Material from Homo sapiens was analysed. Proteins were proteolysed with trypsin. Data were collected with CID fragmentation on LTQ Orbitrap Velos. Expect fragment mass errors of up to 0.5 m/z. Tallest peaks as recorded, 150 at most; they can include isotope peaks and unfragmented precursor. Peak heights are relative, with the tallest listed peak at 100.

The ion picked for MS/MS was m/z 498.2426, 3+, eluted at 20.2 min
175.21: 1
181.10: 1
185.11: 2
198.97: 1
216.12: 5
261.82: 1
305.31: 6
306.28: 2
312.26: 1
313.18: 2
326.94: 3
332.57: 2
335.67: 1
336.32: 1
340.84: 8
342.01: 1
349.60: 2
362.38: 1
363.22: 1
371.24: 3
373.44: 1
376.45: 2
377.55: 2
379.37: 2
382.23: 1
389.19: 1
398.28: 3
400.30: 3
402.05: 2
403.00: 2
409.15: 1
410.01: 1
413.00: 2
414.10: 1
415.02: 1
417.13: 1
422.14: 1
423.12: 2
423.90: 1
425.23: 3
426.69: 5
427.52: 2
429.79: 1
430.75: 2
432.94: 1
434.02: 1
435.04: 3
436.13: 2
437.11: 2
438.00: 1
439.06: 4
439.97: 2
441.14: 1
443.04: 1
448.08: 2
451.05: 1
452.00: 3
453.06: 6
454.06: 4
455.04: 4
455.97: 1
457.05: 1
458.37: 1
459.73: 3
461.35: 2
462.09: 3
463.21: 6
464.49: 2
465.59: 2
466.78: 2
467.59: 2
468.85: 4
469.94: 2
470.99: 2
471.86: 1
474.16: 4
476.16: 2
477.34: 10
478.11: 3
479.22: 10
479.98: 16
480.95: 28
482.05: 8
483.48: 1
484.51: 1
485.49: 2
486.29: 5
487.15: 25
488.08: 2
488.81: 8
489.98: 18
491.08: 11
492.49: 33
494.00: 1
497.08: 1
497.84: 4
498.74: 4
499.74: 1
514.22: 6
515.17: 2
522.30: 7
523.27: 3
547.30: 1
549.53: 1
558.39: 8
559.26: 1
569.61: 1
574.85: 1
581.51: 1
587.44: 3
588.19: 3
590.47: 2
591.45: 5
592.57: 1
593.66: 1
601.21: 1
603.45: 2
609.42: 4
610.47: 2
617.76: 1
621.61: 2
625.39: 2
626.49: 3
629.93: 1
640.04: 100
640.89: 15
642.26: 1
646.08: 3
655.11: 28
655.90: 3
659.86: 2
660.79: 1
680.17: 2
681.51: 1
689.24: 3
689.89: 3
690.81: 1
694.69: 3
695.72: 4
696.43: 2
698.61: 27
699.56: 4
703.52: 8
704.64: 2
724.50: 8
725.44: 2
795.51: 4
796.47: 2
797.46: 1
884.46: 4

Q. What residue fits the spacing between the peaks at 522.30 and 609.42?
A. The observed gap, 87.12, agrees with the residue mass of serine (S), 87.03.

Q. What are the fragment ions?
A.
- y3 +LHR, 425.23
- y4 +P, 522.30
- y5 +S, 609.42
- y6 +D, 724.50
- y7 +A, 795.51
- y13++, 655.11
- y14++ +S, 698.61
- b2 +PS, 185.11
- b5 +GAS, 400.30
- b6 +N, 514.22
- b10, 884.46
- b11-H2O++, 477.34
- precursor-H2O+++, 492.49
- b6 iso1, 515.17
- y4 iso1, 523.27
- y6 iso1, 725.44
- y7 iso1, 796.47

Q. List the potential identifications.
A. PSGASNPSADSPLHR (99%)

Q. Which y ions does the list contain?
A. y3, y4, y5, y6, y7, y13 and y14.